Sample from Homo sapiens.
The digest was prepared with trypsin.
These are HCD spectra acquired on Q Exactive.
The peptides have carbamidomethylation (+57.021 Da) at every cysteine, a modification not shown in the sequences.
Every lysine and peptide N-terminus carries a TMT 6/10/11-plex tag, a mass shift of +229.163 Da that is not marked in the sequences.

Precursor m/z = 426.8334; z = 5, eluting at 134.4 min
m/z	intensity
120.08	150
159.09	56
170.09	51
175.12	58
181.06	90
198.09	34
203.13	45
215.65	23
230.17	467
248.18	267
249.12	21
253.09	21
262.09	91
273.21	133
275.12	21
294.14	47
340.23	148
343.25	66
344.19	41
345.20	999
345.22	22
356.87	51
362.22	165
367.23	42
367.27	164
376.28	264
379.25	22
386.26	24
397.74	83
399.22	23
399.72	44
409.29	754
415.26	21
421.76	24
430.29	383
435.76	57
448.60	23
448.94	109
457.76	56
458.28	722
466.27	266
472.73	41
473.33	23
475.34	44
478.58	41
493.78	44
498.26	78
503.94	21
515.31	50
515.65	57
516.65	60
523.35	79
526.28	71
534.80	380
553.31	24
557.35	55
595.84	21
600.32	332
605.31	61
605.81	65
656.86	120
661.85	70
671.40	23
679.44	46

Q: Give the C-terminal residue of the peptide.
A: Lysine (K).

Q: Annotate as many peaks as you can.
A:
mz,ion
376.28,y1 +K
523.35,y2 +F
679.44,y3 +R
340.23,y3++
397.74,y4++ +D
466.27,y5++ +H
534.80,y6++ +H
356.87,y6+++
656.86,y8++ +LM
345.20,b1 +D
458.28,b2 +I
557.35,b3 +V
671.40,b4 +N
457.76,y5-NH3++
526.28,y6-NH3++
430.29,a2
253.09,HD internal
262.09,NM(+15.99) internal
275.12,HH internal
120.08,imm F
230.17,intact tag

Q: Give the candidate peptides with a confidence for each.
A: DIVNM(+15.99)LMHHDRFK
Match confidence: 98%

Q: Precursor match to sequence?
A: The deviation from the calculated m/z of 426.8329 is +1.2 ppm.

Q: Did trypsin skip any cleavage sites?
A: The peptide has 1, after R11.

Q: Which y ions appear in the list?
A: y1, y2, y3, y4, y5, y6 and y8.

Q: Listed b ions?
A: b1, b2, b3 and b4.